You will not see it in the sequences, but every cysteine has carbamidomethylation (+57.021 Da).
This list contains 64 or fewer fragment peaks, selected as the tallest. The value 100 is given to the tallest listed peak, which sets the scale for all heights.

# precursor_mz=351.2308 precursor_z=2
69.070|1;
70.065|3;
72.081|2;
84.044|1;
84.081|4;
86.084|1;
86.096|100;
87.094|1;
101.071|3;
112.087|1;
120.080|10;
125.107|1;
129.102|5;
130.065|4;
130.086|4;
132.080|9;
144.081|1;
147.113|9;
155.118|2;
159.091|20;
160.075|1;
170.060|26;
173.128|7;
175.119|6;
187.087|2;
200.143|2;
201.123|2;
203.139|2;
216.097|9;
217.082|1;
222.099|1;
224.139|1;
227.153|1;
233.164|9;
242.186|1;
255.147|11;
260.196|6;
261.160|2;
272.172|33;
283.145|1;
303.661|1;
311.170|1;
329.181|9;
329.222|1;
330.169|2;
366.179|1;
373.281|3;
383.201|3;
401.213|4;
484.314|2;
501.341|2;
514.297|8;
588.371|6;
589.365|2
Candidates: {"LSGALIK": "50%", "ISGAIIK": "50%"}
The I/L forms fit the peaks equally well.
Peak identities (best match): 84.081 is K-NH3 immonium, 86.096 is L/I immonium, 129.102 is y1-H2O, 130.086 is y1-NH3, 147.113 is y1, 173.128 is a2, 201.123 is b2, 216.097 is internal SGA, 242.186 is y2-H2O, 260.196 is y2, 311.170 is b4-H2O, 329.181 is b4, 373.281 is y3, 484.314 is y5-NH3, 501.341 is y5, 588.371 is y6

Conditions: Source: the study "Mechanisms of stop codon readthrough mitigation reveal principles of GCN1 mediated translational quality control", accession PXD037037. Species listed for the study: Caenorhabditis elegans and Homo sapiens. Proteins were subjected to digestion with trypsin. The instrument was Q Exactive HF, and the fragmentation method was HCD.